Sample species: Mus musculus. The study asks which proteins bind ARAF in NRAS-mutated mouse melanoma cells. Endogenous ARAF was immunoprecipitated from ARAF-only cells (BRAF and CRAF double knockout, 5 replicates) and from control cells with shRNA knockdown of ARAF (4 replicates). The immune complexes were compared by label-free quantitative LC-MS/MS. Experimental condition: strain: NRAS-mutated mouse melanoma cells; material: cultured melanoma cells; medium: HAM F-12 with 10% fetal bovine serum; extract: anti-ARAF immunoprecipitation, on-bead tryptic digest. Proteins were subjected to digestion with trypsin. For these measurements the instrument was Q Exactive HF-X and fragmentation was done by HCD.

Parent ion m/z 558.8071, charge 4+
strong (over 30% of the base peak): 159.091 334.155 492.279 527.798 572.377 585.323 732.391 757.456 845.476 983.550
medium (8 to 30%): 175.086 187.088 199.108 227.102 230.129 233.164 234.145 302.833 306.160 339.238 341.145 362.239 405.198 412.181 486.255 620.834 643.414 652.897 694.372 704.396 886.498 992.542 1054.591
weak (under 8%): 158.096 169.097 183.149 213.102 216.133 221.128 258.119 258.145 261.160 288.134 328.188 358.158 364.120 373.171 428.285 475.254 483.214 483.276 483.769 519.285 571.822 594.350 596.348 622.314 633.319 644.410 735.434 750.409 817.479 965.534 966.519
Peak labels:
159.09 → Imm-W
169.10 → int AP
187.09 → b3^2+
199.11 → int PE-CO
216.13 → y2-H2O
227.10 → int PE
233.16 → int FI-CO
234.15 → y2
258.15 → b2
261.16 → int FI
306.16 → int FW-CO
328.19 → int DLV
334.16 → int FW
339.24 → int PLK
341.15 → int PEN
358.16 → int EDL
362.24 → y3
373.17 → b3
412.18 → int APEN
475.25 → int DLVF
483.28 → y9-H2O^2+
483.77 → y9-NH3^2+
486.26 → b4
492.28 → y9^2+
519.29 → y10-NH3^2+
527.80 → y10^2+
572.38 → y5
585.32 → b5
620.83 → y11^2+
622.31 → int PENAPL
643.41 → y6
694.37 → y12^2+
704.40 → a6
732.39 → b6
757.46 → y7
817.48 → a7
845.48 → b7
886.50 → y8
965.53 → y9-H2O
966.52 → y9-NH3
983.55 → y9
992.54 → b8
1054.59 → y10
Peptide matches: {"KEDLVFIFWAPENAPLKSK": "confident, 99%"}
Explained intensity: 85%; Bonds covered: 15 of 18; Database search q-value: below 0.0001; Taxon: Mus musculus; Precursor neutral mass: 2231.199 Da; Order taken from the database: K1-E2, P15-L16, S18-K19